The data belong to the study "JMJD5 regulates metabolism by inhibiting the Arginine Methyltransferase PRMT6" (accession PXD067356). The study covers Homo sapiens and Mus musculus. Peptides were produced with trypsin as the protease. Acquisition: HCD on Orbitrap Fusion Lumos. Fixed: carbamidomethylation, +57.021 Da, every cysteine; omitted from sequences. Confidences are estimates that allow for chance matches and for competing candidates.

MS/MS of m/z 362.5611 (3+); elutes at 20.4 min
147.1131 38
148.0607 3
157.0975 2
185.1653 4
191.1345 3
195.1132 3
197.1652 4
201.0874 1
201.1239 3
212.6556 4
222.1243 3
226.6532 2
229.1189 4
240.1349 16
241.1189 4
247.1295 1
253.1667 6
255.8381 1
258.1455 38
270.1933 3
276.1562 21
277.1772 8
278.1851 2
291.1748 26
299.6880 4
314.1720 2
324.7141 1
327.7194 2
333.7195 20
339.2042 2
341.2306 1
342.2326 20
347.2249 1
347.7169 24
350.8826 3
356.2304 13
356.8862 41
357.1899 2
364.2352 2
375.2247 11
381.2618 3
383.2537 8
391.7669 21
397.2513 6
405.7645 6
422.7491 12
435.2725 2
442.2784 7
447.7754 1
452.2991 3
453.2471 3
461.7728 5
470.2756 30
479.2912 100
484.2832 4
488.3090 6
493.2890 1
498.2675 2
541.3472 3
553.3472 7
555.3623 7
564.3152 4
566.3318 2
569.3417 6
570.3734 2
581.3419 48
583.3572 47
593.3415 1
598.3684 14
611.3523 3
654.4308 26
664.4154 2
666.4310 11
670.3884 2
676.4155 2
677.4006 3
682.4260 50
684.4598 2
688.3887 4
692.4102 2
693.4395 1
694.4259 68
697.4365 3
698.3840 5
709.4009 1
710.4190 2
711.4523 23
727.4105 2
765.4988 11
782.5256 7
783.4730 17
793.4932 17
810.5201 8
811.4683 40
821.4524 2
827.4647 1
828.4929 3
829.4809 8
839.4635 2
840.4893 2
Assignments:
m/z 147.11: y1
m/z 276.16: y2
m/z 375.22: y3
m/z 488.31: y4
m/z 688.39: y6
m/z 422.75: y7++
m/z 479.29: y8++
m/z 598.37: b5
m/z 299.69: b5++
m/z 711.45: b6
m/z 356.23: b6++
m/z 810.52: b7
m/z 405.76: b7++
m/z 258.15: y2-H2O
m/z 827.46: y7-NH3
m/z 381.26: b3-NH3
m/z 191.13: b3-NH3++
m/z 452.30: b4-NH3
m/z 226.65: b4-NH3++
m/z 581.34: b5-NH3
m/z 291.17: b5-NH3++
m/z 693.44: b6-H2O
m/z 694.43: b6-NH3
m/z 347.22: b6-H2O++
m/z 347.72: b6-NH3++
m/z 793.49: b7-NH3
m/z 397.25: b7-NH3++
m/z 461.77: b8-NH3++
m/z 570.37: a5
m/z 782.53: a7
m/z 356.89: p-NH3+++
m/z 201.09: int. AE
m/z 201.12: int. VE-CO
m/z 229.12: int. VE
m/z 270.19: int. LR
m/z 314.17: int. AEL
m/z 341.23: int. LRA
m/z 357.19: int. RAE
m/z 470.28: int. LRAE
Peptide call: KLRAELVEK, 0.99
Mods: none
Chemical formula: C48H88N14O14
Calculated mass: 1084.6604 Da
Bond coverage: 7 of 8
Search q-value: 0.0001
Measured neutral mass: 1084.661 Da
Order not shown by the fragments: A4-E5